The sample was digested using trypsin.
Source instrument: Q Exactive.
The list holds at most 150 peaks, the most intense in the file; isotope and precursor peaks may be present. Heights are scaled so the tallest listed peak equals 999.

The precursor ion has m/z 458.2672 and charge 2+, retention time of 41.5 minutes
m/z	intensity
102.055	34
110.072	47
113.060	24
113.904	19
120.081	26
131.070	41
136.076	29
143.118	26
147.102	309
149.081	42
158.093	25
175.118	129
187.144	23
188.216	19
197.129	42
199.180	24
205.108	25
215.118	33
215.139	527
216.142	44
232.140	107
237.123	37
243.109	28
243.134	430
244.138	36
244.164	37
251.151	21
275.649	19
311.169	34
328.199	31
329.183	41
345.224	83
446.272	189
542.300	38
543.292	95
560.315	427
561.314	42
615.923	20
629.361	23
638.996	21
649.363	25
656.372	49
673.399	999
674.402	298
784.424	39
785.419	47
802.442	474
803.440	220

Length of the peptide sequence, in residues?
8 residues in total.

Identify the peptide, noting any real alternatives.
- IELNTLGR (0.99)

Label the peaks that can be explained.
102.055 imm. E; 158.093 y1-NH3; 175.118 y1; 215.139 a2; 216.142 a2 13C; 232.140 y2; 243.134 b2; 244.138 b2 13C; 311.169 int LNT-H2O; 328.199 y3-NH3; 329.183 int LNT; 345.224 y3; 446.272 y4; 542.300 y5-H2O; 543.292 y5-NH3; 560.315 y5; 561.314 y5 13C; 656.372 y6-NH3; 673.399 y6; 674.402 y6 13C; 784.424 y7-H2O; 785.419 y7-NH3; 802.442 y7; 803.440 y7 13C

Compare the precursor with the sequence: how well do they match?
The calculated m/z equals 458.2665; accordingly, the error equals +1.4 ppm.

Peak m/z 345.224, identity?
The identity of the m/z 345.224 peak is y3: the last 3 residues (LGR), charge 1+.

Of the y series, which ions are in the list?
y1, y2, y3, y4, y5, y6 and y7.